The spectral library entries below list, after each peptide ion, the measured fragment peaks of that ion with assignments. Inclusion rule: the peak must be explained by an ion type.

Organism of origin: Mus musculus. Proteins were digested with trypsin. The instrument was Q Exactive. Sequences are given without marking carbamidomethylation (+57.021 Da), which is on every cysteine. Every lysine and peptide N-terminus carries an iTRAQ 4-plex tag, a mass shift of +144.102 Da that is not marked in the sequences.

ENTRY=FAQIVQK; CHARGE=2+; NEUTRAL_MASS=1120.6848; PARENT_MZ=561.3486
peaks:
	101.071 | 12.7% [imm. Q]
	120.081 | 70.0% [imm. F]
	145.108 | 90.3% [cleaved tag]
	200.103 | 12.7% [AQ internal]
	264.182 | 13.3% [a1]
	291.215 | 100.0% [y1]
	292.177 | 32.1% [b1]
	313.187 | 11.5% [AQI internal]
	363.216 | 17.3% [b2]
	401.263 | 25.8% [y2-H2O]
	402.246 | 45.0% [y2-NH3]
	419.273 | 52.6% [y2]
	463.279 | 20.4% [a3]
	491.273 | 93.1% [b3]
	518.342 | 86.2% [y3]
	552.837 | 13.1% [precursor-NH3^2]
	576.362 | 11.2% [a4]
	604.358 | 37.1% [b4]
	631.426 | 40.4% [y4]
	703.427 | 16.7% [b5]
	742.459 | 19.0% [y5-NH3]
	759.486 | 19.3% [y5]
	830.521 | 50.9% [y6]
$$$$
Confidence: 0.99

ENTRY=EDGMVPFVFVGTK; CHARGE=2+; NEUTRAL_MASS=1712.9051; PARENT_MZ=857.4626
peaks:
	120.081 | 38.7% [imm. F]
	145.108 | 57.0% [cleaved tag]
	246.157 | 21.9% [a1]
	291.214 | 100.0% [y1]
	446.201 | 44.2% [b3]
	449.284 | 31.3% [y3]
	531.327 | 21.0% [y4-NH3]
	548.352 | 20.7% [y4]
	549.247 | 31.0% [a4]
	577.243 | 46.7% [b4]
	676.311 | 23.7% [b5]
	695.418 | 14.4% [y5]
	1038.608 | 13.9% [y8]
$$$$
Confidence: 0.99